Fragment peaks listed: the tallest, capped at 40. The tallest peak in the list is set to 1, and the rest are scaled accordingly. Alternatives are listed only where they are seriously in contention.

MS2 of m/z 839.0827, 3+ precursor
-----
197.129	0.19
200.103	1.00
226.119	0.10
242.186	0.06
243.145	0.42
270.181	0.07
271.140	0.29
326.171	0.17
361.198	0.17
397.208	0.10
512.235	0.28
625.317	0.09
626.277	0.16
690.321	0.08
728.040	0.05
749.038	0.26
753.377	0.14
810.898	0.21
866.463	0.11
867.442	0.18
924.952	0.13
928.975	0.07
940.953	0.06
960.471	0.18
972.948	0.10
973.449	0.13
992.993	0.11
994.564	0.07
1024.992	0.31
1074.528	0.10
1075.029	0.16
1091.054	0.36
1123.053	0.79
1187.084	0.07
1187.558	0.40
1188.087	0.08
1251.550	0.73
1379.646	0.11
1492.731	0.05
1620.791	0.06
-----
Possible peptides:
- AAGAPVEADIGALKPGEM(+15.99)MTVEWR (50%)
- AAGAPVEADIGALKPGEMM(+15.99)TVEWR (50%)
Same sequence; the site is what is uncertain.
Protein: Ubiquinol-cytochrome c reductase iron-sulfur subunit (qcrA, Q0K6A5)
Location: 48-71
Marked peaks for the first candidate: {"200.10": "b3", "1123.05": "y20 2+", "1251.55": "y10", "243.15": "a4", "1187.56": "y10-CH4SO", "1091.05": "y20-CH4SO 2+", "1024.99": "y18 2+", "271.14": "b4", "512.24": "internal PVEAD", "810.90": "y14 2+", "197.13": "internal PV", "867.44": "y15 2+", "960.47": "y17 2+", "361.20": "y2", "326.17": "internal PVE", "626.28": "y10 2+", "1075.03": "y19 2+ 13C", "924.95": "y16 2+", "992.99": "y18-CH4SO 2+", "1379.65": "y11", "397.21": "internal APVE", "1074.53": "y19 2+", "226.12": "internal GAP", "625.32": "internal PVEADI", "690.32": "y11 2+", "1187.08": "y22 2+", "1620.79": "y14", "242.19": "internal LK", "1492.73": "y12"}

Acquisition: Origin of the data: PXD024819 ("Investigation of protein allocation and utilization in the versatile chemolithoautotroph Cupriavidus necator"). Source species: Cupriavidus necator H16. Conditions of this sample: strain: H16 (DSM 428); genome: GCA_000009285.2; material: whole cells; setting: chemostat steady state; medium: minimal medium, ammonium limitation (fructose carbon source); dilution rate: 0.25 per hour. Proteins were digested with trypsin. The measurements used Q Exactive HF as the mass spectrometer and HCD for fragmentation.